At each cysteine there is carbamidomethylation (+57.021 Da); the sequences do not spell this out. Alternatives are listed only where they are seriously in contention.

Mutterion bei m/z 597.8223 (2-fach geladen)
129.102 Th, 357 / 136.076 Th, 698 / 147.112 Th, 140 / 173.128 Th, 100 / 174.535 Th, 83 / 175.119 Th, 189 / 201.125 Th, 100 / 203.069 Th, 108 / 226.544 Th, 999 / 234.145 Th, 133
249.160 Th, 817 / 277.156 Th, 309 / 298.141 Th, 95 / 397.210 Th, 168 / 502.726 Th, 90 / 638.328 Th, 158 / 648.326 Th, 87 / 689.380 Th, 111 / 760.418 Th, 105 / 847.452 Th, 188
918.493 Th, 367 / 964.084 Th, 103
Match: LYASAAGDSIVK - 90%
Mods: none; Molecular formula: C53H87N13O18; Calculated mass: 1193.6292 Da; Error: +0.7 ppm; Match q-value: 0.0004; From protein: Uncharacterized protein (FOMPIDRAFT_1050779, S8E7H3); Protein positions: 601-612; Observed mass: 1193.630 Da; Order not fixed by the main ion series: L1-Y2, A6-V11
Fragment annotation:
129.102 Th, 357 y1-H2O / 136.076 Th, 698 Imm-Y / 147.112 Th, 140 y1 / 173.128 Th, 100 internal-SI-CO / 174.535 Th, 83 ? / 175.119 Th, 189 ? / 201.125 Th, 100 internal-SI / 203.069 Th, 108 ? / 226.544 Th, 999 ? / 234.145 Th, 133 ?
249.160 Th, 817 a2 / 277.156 Th, 309 b2 / 298.141 Th, 95 ? / 397.210 Th, 168 ? / 502.726 Th, 90 ? / 638.328 Th, 158 ? / 648.326 Th, 87 ? / 689.380 Th, 111 y7 / 760.418 Th, 105 y8 / 847.452 Th, 188 y9
918.493 Th, 367 y10 / 964.084 Th, 103 ?

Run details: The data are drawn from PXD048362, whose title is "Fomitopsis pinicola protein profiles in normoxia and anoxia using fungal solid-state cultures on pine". Taxon: Fomitopsis pinicola. The digestion used trypsin. Data acquired on Orbitrap Exploris 480.